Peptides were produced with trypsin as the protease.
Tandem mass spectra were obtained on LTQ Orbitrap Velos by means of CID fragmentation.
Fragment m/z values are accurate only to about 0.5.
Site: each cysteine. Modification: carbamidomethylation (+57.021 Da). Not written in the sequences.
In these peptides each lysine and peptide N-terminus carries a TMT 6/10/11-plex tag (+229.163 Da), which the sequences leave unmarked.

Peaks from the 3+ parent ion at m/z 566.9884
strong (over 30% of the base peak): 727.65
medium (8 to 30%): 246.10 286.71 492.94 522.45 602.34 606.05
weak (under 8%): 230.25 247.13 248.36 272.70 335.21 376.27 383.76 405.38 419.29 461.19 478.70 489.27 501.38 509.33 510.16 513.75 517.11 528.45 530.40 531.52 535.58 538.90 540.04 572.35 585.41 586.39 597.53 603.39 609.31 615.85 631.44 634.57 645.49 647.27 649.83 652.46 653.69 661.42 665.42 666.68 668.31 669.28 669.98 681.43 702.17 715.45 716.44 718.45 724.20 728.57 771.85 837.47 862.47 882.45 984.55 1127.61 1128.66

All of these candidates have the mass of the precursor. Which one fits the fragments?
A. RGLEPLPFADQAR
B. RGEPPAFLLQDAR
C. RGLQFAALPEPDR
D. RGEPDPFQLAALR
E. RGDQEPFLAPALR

It's B: RGEPPAFLLQDAR.

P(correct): 0.99
Assignments:
m/z 246.10: y2
m/z 286.71: b3^2+
m/z 419.29: b6^2+
m/z 489.27: y4
m/z 492.94: b7^2+
m/z 572.35: b3
m/z 602.34: y5
m/z 603.39: y5 13C
m/z 606.05: b9^2+
m/z 669.98: b10^2+
m/z 715.45: y6
m/z 716.44: y6 13C
m/z 727.65: b11^2+
m/z 837.47: b6
m/z 862.47: y7
m/z 984.55: b7
m/z 1127.61: y10
m/z 1128.66: y10 13C